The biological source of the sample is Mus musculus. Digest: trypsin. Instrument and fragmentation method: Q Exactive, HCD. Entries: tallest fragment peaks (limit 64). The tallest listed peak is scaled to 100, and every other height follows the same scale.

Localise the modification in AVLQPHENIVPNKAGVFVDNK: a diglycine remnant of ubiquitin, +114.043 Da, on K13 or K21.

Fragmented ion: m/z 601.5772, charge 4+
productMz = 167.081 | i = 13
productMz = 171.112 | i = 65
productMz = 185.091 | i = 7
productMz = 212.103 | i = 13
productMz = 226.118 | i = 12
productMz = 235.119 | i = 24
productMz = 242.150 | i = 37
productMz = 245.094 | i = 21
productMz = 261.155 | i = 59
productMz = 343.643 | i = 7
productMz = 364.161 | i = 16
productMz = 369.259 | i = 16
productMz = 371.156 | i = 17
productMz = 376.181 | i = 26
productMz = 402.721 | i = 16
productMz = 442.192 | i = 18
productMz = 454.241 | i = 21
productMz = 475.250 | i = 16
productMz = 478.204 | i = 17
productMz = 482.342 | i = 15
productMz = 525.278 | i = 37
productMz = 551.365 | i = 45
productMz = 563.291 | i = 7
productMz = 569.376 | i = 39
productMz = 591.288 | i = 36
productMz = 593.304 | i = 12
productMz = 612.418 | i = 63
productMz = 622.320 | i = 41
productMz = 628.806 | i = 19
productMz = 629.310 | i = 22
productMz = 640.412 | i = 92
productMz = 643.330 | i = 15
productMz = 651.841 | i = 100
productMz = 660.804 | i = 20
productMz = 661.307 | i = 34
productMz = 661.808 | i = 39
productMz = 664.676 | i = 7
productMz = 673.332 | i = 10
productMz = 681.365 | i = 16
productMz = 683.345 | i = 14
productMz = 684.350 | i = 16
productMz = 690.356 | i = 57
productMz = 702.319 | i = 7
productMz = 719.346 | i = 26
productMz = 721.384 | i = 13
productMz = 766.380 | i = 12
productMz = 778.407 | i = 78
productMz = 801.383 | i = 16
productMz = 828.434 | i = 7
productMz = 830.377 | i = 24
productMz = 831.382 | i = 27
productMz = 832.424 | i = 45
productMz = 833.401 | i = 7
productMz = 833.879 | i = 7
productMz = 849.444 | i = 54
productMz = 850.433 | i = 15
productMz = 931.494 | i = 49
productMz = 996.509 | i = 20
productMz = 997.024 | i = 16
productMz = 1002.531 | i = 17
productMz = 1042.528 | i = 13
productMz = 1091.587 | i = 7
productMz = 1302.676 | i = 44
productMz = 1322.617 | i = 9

Ion evidence (y5 at 622.320, y7 at 778.407 and y8 at 849.444) fits K13, not K21. Modification site K13, peptide AVLQPHENIVPNK[GG]AGVFVDNK.

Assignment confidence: secure
Marked peaks: 171.112 is b2, 261.155 is y2, 364.161 is internal PHE, 376.181 is y3, 454.241 is internal PNK[GG], 475.250 is y4, 478.204 is internal PHEN, 525.278 is internal PNK[GG]A, 591.288 is internal PHENI, 622.320 is y5, 643.330 is y11-NH3 2+, 651.841 is y11 2+, 664.676 is y17 3+, 681.365 is internal PNK[GG]AGV, 690.356 is internal PHENIV, 721.384 is y6, 778.407 is y7, 832.424 is y8-NH3, 849.444 is y8, 996.509 is y17 2+, 1002.531 is b9, 1091.587 is y9, 1302.676 is y11